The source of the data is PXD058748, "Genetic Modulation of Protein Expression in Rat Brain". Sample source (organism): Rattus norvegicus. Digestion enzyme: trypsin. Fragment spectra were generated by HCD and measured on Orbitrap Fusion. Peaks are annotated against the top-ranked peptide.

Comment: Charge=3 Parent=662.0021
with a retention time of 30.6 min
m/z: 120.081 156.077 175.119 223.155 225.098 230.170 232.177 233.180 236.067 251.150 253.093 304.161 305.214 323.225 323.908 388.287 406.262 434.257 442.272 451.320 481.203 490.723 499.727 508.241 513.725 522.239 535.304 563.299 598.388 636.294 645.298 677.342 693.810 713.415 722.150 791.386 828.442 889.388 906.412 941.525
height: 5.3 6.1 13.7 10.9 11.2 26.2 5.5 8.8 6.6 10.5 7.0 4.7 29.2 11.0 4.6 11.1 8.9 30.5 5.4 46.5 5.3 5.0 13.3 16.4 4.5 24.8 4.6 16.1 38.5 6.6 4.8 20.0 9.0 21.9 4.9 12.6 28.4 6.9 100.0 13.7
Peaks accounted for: 451.320 y1 +K(+304.21), 598.388 y2 +F, 713.415 y3 +D, 828.442 y4 +D, 941.525 y5 +L, 434.257 b1 +(+304.21)-E, 563.299 b2 +E, 677.342 b3 +N, 791.386 b4 +N, 906.412 b5 +D, 522.239 b6(2+) +H, 636.294 b8(2+) +LD, 693.810 b9(2+) +D, 889.388 b5-NH3, 513.725 b6-NH3(2+), 406.262 a1, 535.304 a2, 223.155 int(HL-CO), 225.098 int(DH-CO), 251.150 int(HL), 253.093 int(DH), 481.203 int(DHLD), 120.081 imm(F), 305.214 cleaved tag
Candidates, best first:
  (+304.21)-EENNDHLDDFK(+304.21) (confident)
Mods: a TMTpro tag on the N-terminus and a TMTpro tag on K11
Precursor mass error: +0.7 ppm
Intensity explained: 76%
Bond coverage: 10 of 10
Source protein: Ubiquitin carboxyl-terminal hydrolase 8 (Usp8, D3ZN39)
Taxon: Rattus norvegicus
Observed mass: 1982.984 Da
Order not shown by the fragments: none